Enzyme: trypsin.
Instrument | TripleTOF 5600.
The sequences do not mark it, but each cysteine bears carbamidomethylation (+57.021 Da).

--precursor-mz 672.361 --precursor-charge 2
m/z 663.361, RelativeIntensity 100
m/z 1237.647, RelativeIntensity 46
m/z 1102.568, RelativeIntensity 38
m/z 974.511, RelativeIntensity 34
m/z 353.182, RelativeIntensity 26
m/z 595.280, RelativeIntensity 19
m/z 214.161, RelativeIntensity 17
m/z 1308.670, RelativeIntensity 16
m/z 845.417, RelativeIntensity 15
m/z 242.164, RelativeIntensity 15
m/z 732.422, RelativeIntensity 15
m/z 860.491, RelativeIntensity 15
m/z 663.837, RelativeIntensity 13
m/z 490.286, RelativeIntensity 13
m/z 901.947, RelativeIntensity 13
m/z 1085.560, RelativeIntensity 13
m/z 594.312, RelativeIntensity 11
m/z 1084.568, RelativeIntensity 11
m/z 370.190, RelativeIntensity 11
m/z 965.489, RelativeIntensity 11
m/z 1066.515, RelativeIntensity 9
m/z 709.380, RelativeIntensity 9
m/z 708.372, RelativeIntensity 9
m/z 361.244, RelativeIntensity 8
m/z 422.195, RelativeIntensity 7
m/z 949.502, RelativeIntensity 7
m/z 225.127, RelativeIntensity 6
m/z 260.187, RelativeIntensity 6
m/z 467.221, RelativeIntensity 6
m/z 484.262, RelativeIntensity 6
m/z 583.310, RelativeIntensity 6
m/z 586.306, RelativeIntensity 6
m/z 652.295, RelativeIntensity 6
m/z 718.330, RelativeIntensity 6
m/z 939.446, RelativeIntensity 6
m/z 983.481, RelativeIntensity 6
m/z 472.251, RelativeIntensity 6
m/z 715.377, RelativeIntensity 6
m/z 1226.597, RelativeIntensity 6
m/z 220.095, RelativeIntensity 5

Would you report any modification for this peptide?
No, there is none to report.

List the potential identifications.
1. QIQNQLEETLK - 99%

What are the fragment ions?
225.127 -> b2-NH3; 353.182 -> b3-NH3; 361.244 -> y3; 467.221 -> b4-NH3; 490.286 -> y4; 595.280 -> b5-NH3; 663.361 -> precursor-H2O^2+; 663.837 -> precursor-NH3^2+; 708.372 -> b6-NH3; 715.377 -> y6-NH3; 732.422 -> y6; 974.511 -> y8; 983.481 -> b8; 1066.515 -> b9-H2O; 1084.568 -> y9-H2O; 1085.560 -> y9-NH3; 1102.568 -> y9